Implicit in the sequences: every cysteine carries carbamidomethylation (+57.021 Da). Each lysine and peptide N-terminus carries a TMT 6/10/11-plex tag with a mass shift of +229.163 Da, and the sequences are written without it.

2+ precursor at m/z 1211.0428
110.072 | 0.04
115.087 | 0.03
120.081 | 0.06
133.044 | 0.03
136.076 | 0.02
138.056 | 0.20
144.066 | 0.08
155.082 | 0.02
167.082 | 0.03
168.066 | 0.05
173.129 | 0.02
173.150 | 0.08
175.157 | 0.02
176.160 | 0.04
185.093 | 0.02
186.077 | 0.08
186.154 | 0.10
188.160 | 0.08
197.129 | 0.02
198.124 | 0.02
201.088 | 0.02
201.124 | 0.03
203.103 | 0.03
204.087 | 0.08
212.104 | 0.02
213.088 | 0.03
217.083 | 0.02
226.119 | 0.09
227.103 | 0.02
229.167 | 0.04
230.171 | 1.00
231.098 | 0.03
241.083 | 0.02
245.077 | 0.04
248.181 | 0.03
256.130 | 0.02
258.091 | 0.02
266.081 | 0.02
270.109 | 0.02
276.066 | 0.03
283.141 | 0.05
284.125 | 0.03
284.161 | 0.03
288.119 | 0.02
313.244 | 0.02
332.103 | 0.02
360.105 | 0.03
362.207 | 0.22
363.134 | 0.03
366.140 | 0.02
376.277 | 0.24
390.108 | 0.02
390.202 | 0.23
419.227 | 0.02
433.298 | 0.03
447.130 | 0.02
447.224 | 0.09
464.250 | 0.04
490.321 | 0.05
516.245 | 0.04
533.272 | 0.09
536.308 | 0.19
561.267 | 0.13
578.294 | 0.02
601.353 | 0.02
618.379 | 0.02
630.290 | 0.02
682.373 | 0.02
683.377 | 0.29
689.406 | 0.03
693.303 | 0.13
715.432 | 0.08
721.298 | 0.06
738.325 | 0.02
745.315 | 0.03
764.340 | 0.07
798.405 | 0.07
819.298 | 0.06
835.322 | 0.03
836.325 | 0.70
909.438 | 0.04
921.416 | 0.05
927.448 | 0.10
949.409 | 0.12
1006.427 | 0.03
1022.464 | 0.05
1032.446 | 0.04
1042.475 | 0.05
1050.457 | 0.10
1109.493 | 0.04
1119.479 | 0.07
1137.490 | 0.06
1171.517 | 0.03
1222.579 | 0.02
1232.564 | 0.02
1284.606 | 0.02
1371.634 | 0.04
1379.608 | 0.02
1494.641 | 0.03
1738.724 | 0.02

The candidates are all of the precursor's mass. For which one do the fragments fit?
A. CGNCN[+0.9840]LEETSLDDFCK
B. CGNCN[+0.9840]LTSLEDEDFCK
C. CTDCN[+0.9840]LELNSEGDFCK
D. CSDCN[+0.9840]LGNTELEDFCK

B, that is, CGNCN[+0.9840]LTSLEDEDFCK.

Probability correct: 99%
Peak annotations: tag ion 230.17, b5 836.33, y3 683.38, y1 376.28, b1 390.20, a1 362.21, y2 536.31, a4 693.30, b3 561.27, b6 949.41, y5 927.45, b7 1050.46, b2 447.22, a3 533.27, y4 798.41, b8-H2O 1119.48, b5-NH3 819.30, b4 721.30, b8 1137.49, imm F 120.08, y6 1042.48, a7 1022.46, a6 921.42, y5-H2O 909.44, int. ED 245.08, y9 1371.63, b7-H2O 1032.45, a8 1109.49, y7 1171.52, int. SL 201.12, b11 1494.64, int. CN[+0.9840] 276.07, imm C(cam) 133.04, int. DED 360.11, int. SL-CO 173.13, y8 1284.61, a2 419.23, int. ED-CO 217.08, int. GNCN[+0.9840] 447.13, b13 1738.72, int. GNC 332.10, int. NCN[+0.9840] 390.11, b9-H2O 1232.56, b10 1379.61